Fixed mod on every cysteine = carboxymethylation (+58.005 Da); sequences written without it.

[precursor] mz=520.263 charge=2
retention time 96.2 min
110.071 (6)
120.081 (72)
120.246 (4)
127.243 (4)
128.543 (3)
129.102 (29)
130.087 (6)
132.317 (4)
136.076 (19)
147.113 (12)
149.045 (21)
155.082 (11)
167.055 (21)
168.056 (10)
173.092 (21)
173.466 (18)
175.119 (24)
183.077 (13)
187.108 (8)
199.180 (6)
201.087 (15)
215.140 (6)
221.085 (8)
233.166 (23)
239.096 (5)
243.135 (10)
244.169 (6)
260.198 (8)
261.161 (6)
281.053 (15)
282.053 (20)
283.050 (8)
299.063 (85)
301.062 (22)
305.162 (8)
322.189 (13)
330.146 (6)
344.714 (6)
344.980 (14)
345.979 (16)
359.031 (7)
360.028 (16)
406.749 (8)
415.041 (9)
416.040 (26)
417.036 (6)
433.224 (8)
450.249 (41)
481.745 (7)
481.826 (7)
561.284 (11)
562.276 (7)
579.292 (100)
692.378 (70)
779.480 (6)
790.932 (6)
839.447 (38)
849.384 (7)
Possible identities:
- EAFLEQFR 99%
Modifications: none; Elemental formula: C48H70N12O14; Share of listed intensity explained: 49%; Backbone bonds with an ion: 6 of 7; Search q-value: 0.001
Marked peaks:
579.29 y4+
120.08 Imm-F
692.38 y5+
450.25 y3+
839.45 y6+
175.12 y1+
233.17 FL-CO internal
173.09 a2+
201.09 b2+
322.19 y2+
183.08 b2-H2O+
561.28 y4-H2O+
243.14 LE internal
305.16 y2-NH3+
433.22 y3-NH3+
261.16 FL internal
330.15 b3-H2O+
215.14 LE-CO internal

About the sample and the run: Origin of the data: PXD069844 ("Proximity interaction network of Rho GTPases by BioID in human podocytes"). Organism(s): Homo sapiens. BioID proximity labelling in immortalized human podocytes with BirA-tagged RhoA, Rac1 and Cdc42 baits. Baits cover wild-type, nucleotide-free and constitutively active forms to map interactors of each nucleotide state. Recorded for this sample: material: immortalized podocytes, streptavidin pulldown; treatment: BioID bait Cdc42; genotype: wild type. Enzyme: trypsin. MS instrument: Orbitrap Fusion.